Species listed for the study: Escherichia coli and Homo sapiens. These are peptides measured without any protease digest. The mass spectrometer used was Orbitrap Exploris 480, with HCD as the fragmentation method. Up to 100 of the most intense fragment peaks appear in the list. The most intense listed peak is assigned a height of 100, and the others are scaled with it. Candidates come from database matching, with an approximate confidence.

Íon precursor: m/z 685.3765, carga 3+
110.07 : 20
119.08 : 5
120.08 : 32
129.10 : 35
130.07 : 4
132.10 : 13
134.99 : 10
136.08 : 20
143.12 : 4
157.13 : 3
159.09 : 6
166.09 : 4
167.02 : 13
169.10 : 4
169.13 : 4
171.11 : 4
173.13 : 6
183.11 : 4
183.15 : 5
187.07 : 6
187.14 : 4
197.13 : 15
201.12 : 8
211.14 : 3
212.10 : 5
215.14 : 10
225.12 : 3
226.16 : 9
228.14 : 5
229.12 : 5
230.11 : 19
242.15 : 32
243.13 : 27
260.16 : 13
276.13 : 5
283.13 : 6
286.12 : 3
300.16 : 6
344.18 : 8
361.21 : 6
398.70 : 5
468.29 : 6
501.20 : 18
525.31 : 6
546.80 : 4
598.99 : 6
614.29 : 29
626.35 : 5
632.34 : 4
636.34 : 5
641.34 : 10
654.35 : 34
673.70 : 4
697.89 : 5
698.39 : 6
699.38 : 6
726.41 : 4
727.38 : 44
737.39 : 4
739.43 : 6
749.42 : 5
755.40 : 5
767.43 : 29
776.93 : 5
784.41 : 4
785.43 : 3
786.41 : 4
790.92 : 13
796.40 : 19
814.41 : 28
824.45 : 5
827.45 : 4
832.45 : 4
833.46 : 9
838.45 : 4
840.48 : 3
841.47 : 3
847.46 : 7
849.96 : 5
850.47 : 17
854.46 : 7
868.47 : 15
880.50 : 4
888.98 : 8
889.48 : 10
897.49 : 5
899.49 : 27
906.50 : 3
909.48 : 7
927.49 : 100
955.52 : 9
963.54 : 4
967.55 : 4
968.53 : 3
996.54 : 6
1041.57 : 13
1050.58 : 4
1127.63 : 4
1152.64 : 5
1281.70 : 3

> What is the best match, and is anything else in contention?
RDNDLISLPKEIGELTQL (confidence 0.99)

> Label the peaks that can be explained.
[(132.10, "y1"), (242.15, "y2-H2O"), (243.13, "y2-NH3"), (260.16, "y2"), (300.16, "int EIG"), (344.18, "y3-NH3"), (361.21, "y3"), (398.70, "b7-H2O²⁺"), (468.29, "int LPKE"), (501.20, "b4"), (525.31, "int PKEIG"), (614.29, "b5"), (632.34, "b11-H2O²⁺"), (641.34, "b11²⁺"), (654.35, "int PKEIGE"), (697.89, "b12²⁺"), (699.38, "a6"), (727.38, "b6"), (786.41, "a7"), (790.92, "b14²⁺"), (796.40, "b7-H2O"), (814.41, "b7"), (838.45, "b15-H2O²⁺"), (847.46, "b15²⁺"), (888.98, "b16-H2O²⁺"), (889.48, "b16-NH3²⁺"), (899.49, "a8"), (909.48, "b8-H2O"), (927.49, "b8"), (1127.63, "y10"), (1152.64, "b10")]

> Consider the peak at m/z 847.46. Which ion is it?
What appears at m/z 847.46 is b15²⁺, namely the first 15 residues (RDNDLISLPKEIGEL), charge 2+.